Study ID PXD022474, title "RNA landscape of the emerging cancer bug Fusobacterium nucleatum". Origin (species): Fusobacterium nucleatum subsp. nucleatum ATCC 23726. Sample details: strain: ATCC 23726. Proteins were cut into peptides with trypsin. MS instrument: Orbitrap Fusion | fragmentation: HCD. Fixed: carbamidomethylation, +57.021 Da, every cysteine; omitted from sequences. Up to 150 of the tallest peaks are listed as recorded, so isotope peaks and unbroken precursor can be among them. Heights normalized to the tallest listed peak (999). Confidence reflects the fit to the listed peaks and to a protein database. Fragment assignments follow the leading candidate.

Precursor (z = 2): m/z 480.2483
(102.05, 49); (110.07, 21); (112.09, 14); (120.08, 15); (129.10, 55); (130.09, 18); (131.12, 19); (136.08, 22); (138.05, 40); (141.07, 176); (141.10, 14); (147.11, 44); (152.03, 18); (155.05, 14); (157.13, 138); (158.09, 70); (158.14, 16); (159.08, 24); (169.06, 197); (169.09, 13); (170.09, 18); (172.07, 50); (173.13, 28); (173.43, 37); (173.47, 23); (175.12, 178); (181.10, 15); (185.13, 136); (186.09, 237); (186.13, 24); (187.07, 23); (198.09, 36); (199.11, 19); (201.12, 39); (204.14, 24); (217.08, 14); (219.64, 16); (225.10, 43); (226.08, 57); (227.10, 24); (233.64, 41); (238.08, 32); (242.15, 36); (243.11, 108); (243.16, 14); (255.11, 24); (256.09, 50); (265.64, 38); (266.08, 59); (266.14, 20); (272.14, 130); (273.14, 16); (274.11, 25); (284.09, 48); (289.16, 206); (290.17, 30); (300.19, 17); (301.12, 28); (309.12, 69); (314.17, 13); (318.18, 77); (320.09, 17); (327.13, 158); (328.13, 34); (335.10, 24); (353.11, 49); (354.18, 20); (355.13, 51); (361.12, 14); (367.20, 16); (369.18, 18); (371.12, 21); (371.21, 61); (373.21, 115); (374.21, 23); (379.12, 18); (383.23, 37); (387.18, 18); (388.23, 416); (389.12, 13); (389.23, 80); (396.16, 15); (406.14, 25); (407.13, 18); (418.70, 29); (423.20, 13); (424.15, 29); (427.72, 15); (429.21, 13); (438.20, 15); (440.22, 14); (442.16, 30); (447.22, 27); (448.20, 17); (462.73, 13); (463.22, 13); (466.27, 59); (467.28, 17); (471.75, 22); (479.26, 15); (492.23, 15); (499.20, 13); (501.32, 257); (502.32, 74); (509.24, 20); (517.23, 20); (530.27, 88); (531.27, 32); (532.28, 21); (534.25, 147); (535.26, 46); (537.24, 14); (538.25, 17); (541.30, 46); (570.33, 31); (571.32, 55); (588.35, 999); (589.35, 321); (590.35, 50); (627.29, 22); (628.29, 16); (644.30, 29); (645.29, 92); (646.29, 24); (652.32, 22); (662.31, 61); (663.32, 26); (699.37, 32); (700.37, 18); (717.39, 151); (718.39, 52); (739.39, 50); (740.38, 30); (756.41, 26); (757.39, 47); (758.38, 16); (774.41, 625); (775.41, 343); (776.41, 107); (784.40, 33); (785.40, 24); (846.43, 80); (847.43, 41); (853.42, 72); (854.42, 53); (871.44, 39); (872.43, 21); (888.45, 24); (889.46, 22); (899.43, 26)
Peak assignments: 175.12 y1 +R, 289.16 y2 +N, 388.23 y3 +V, 501.32 y4 +L, 588.35 y5 +S, 717.39 y6 +E, 774.41 y7 +G, 888.45 y8 +N, 186.09 b2 +AN, 243.11 b3 +G, 272.14 y2-NH3, 371.21 y3-NH3, 570.33 y5-H2O, 571.32 y5-NH3, 699.37 y6-H2O, 756.41 y7-H2O, 757.39 y7-NH3, 871.44 y8-NH3, 169.06 b2-NH3, 225.10 b3-H2O, 226.08 b3-NH3, 355.13 b4-NH3, 442.16 b5-NH3, 158.09 a2, 159.08 GE-CO internal, 172.07 NG internal, 173.13 SL-CO internal, 187.07 GE internal, 201.12 SL internal, 300.19 SLV internal, 102.05 imm(E), 112.09 imm(R-NH3), 273.14 y2-NH3 isotope, 290.17 y2 isotope, 389.23 y3 isotope, 502.32 y4 isotope, 589.35 y5 isotope, 590.35 y5 2nd isotope, 700.37 y6-H2O isotope, 718.39 y6 isotope, 775.41 y7 isotope, 776.41 y7 2nd isotope, 872.43 y8-NH3 isotope, 889.46 y8 isotope
Match: ANGESLVNR
ID confidence: 99%
Error: -1.2 ppm
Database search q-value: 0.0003
From protein: UDP-N-acetylglucosamine 1-carboxyvinyltransferase (murA, Q8RIQ1)
Taxon: Fusobacterium nucleatum
Neutral mass: 958.482 Da